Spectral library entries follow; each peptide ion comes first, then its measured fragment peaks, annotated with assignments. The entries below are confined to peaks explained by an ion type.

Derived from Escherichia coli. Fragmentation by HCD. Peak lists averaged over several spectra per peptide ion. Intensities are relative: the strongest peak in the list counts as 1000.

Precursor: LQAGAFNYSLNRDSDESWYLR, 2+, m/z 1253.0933
1244.59 | 1000 precursor-NH3 2+
853.42 | 990 y6
1652.77 | 707 b15
1055.48 | 511 y8
175.12 | 475 y1
1244.10 | 473 precursor-H2O 2+
1450.71 | 405 b13
724.38 | 353 y5
313.19 | 143 b3
2331.06 | 133 b20
1623.74 | 127 y13-NH3
242.15 | 113 b2
1170.51 | 103 y9
1900.84 | 82 y15-NH3
434.24 | 81 y3-NH3
1423.63 | 81 y11-NH3
951.43 | 77 y7-NH3
288.20 | 75 y2
637.34 | 69 y4
451.27 | 68 y3
271.18 | 54 y2-NH3
Assignment confidence: 99%

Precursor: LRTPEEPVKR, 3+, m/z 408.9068
499.34 | 1000 y4
250.17 | 950 y4 2+
597.33 | 886 b5
102.05 | 589 E immonium
402.28 | 586 y3
175.12 | 583 y1
371.24 | 448 b3
303.21 | 403 y2
726.38 | 374 b6
305.69 | 343 y5-H2O 2+
Assignment confidence: 99%

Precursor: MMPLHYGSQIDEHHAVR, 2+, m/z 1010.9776
1248.61 | 1000 y11
1411.67 | 919 y12
879.93 | 742 y15 2+
774.87 | 551 y13 2+
748.39 | 455 y6
348.20 | 332 int. PLH
175.12 | 316 y1
1548.73 | 273 y13
619.34 | 268 y5
263.09 | 239 b2
610.28 | 233 b5
863.41 | 201 y7
773.35 | 189 b6
1191.59 | 186 y10
482.28 | 185 y4
345.22 | 169 y3
301.13 | 164 int. HY
871.43 | 156 y15-NH3 2+
235.09 | 154 a2
360.14 | 149 b3
976.50 | 147 y8
582.29 | 137 a5
273.13 | 122 int. HY-CO
183.15 | 116 int. PL-CO
511.27 | 101 int. PLHY
706.33 | 86 y12 2+
1002.47 | 83 precursor-NH3 2+
211.14 | 79 int. PL
745.35 | 77 a6
766.36 | 74 y13-NH3 2+
274.19 | 70 y2
Assignment confidence: 99%

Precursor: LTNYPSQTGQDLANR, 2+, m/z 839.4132
1186.59 | 1000 y11
593.80 | 213 y11 2+
329.18 | 203 b3
311.17 | 174 b3-H2O
464.25 | 149 a4
874.44 | 134 y8
250.12 | 131 int. NY-CO
1089.54 | 119 y10
773.39 | 119 y7
473.29 | 90 y4
675.33 | 76 y12 2+
1349.66 | 74 y12
1168.57 | 51 y11-H2O
492.25 | 51 b4
197.13 | 49 b2-H2O
1002.50 | 48 y9
278.12 | 42 int. NY
289.16 | 37 y2
215.14 | 34 b2
187.15 | 31 a2
588.31 | 31 y5
1463.70 | 29 y13
360.20 | 29 y3
584.79 | 28 y11-H2O 2+
379.16 | 28 int. TNY
136.08 | 27 Y immonium
175.12 | 24 y1
Assignment confidence: 99%